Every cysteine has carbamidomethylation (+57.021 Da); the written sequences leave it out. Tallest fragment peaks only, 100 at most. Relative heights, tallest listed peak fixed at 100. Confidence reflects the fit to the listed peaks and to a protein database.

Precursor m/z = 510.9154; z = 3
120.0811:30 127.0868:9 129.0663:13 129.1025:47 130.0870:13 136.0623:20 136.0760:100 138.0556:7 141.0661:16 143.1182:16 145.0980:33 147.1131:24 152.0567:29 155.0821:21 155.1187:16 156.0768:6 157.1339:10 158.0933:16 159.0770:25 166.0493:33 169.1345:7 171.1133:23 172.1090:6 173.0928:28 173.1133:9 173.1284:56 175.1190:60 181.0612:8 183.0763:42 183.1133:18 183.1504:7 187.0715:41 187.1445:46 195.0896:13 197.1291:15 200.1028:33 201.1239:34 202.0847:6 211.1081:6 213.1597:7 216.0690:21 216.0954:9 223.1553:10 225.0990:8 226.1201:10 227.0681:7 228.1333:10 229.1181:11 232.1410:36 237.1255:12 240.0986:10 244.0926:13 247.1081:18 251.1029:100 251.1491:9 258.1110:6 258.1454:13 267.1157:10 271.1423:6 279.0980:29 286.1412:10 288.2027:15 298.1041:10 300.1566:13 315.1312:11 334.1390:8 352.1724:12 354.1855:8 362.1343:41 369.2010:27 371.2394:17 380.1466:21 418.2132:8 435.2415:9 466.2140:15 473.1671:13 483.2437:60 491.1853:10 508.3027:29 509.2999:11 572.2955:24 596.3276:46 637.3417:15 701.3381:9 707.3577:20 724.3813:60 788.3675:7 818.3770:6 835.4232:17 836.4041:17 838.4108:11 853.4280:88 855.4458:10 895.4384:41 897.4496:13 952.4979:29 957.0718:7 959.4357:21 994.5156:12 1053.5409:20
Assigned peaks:
175.1190  y1+ +R
232.1410  y2+ +G
369.2010  y3+ +H
483.2437  y4+ +N
596.3276  y5+ +L
724.3813  y6+ +Q
853.4280  y7+ +E
952.4979  y8+ +V
1053.5409  y9+ +T
200.1028  b2+ +AQ
315.1312  b3+ +D
158.0933  y1-NH3+
352.1724  y3-NH3+
466.2140  y4-NH3+
707.3577  y6-NH3+
354.1855  y6-NH3++
835.4232  y7-H2O+
836.4041  y7-NH3+
418.2132  y7-H2O++
183.0763  b2-NH3+
298.1041  b3-NH3+
172.1090  a2+
362.1343  int. DYT-H2O
380.1466  int. DYT
136.0760  immonium Y
Top hit: AQDYTVEQLNHGR
Probability correct: 0.99
Formula: C64H99N21O23; Theoretical neutral mass: 1529.7223 Da; Precursor error: +1.4 ppm; Explained intensity: 38%; Measured neutral mass: 1529.724 Da
Probable second peptide in the scan: ATIGEVGNSEHM[Oxidation]LR (3+, m/z 510.58): b2+ 173.0928, y2+ 288.2027, y3+ 435.2415, y4+ 572.2955, y5+ 701.3381, y8+ 959.4357

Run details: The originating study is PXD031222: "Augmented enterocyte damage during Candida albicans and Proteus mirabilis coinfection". Organisms in this study: Candida albicans and Proteus mirabilis HI4320. The sample: strain: HI4320; medium: KBM cell culture medium; treatment: none (unconditioned medium); time: 5 h. The protein sample was treated with trypsin for digestion. The peptides were measured on Q Exactive HF.